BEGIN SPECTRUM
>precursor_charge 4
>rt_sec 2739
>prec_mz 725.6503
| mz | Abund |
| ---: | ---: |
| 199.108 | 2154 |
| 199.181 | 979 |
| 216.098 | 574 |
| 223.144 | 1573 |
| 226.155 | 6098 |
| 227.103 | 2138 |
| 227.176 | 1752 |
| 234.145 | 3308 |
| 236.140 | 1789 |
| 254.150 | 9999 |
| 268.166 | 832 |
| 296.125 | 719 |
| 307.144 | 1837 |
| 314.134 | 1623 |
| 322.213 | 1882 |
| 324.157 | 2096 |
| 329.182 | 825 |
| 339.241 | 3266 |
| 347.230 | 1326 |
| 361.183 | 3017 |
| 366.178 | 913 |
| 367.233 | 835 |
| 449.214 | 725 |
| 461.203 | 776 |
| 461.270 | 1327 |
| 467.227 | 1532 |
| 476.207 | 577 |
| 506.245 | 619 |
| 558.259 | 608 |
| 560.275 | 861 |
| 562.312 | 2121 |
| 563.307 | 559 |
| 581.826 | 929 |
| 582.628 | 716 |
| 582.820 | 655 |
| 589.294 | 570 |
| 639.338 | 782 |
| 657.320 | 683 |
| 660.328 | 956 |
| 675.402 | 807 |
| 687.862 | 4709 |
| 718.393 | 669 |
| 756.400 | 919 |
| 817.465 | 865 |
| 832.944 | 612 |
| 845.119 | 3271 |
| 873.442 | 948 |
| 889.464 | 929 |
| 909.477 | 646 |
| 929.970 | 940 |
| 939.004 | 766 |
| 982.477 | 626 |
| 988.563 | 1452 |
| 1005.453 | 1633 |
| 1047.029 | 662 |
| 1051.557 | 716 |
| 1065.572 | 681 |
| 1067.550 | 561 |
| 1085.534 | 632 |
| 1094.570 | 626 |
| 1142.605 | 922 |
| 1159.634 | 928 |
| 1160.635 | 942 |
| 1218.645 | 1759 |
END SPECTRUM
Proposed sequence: GPVLPPESFVVLHRPN(+0.98)QDQILTNLSK (likely, 80%) or GPVLPPESFVVLHRPNQ(+0.98)DQILTNLSK (unlikely, 10%) or GPVLPPESFVVLHRPNQDQ(+0.98)ILTNLSK (unlikely, 5%)
The fragments leave the site open.
Protein match: Procollagen C-endopeptidase enhancer 1 (PCOLCE, Q15113); Organism: Homo sapiens
Fragment annotation, assuming the first: 199.108 internal PE-CO; 199.181 internal IL-CO; 216.098 internal TN; 226.155 a3; 227.103 internal PE; 227.176 internal IL; 234.145 y2; 236.140 b3-H2O; 254.150 b3; 296.125 internal PES-H2O; 314.134 internal PES; 324.157 internal PPE; 329.182 internal LTN; 339.241 a4; 347.230 y3; 367.233 b4; 461.203 internal PESF; 461.270 y4; 506.245 internal HRPN(+0.98); 558.259 internal PPESF; 560.275 internal PESFV; 562.312 y5; 657.320 internal PPESFV; 675.402 y6; 832.944 y14^2; 845.119 y22^3; 889.464 y15^2; 939.004 y16^2; 988.563 y17^2; 1142.605 y10-NH3; 1159.634 y10; 1160.635 b21-H2O^2; 1218.645 y21^2

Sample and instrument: Organism(s): Homo sapiens. Conditions of this sample: health: Merkel cell carcinoma; material: extracellular vesicles (exosomes) from cell culture; strain: MCC26. Enzymatic digestion was performed using trypsin. These are HCD spectra.